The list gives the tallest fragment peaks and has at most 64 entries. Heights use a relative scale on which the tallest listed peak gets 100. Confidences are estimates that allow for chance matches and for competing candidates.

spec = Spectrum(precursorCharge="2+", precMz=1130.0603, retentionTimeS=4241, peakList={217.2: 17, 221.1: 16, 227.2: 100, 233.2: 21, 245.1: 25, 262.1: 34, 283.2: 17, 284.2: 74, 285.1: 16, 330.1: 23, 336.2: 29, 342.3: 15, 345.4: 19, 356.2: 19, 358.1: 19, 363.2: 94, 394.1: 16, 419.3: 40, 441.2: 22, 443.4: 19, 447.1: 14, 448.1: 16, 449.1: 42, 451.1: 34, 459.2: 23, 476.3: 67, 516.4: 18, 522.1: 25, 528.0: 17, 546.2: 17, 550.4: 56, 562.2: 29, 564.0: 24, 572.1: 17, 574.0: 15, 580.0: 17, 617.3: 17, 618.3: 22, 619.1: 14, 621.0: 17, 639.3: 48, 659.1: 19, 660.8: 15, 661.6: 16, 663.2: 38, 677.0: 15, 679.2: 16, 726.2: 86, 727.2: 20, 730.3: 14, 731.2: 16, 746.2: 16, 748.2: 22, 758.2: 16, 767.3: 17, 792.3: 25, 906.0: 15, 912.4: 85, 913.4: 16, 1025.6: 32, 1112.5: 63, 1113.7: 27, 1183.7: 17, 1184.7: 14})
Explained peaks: 262.1 -> y(2) +DK, 363.2 -> y(3) +T, 476.3 -> y(4) +L, 639.3 -> y(5) +Y, 726.2 -> y(6) +S, 912.4 -> y(7) +W, 1025.6 -> y(8) +L, 1112.5 -> y(9) +S, 227.2 -> b(2) +IL, 284.2 -> b(3) +G, 562.2 -> b(5) +YD, 245.1 -> y(2)-NH3, 459.2 -> y(4)-NH3, 419.3 -> a(4), 727.2 -> y(6) iso1, 913.4 -> y(7) iso1, 1113.7 -> y(9) iso1
Candidate sequences: {"ILGYDDVELESLWSYLTDK": "near certain, 99%"}
Formula: C104H155N21O35; Precursor mass error: +2.9 ppm; Share of listed intensity explained: 48%; Backbone bonds with an ion: 11 of 18; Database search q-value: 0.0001; Precursor neutral mass: 2258.106 Da

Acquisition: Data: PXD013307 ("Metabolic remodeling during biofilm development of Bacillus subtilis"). Taxonomy: Bacillus subtilis subsp. subtilis NCIB 3610 = ATCC 6051 = DSM 10. Recorded for this sample: strain: NCIB 3610; material: pellicle biofilm cells; time: 32 h. Enzymatic digestion was performed using trypsin. Fragmentation used: HCD. MS2 resolution: low (0.5 m/z tolerance).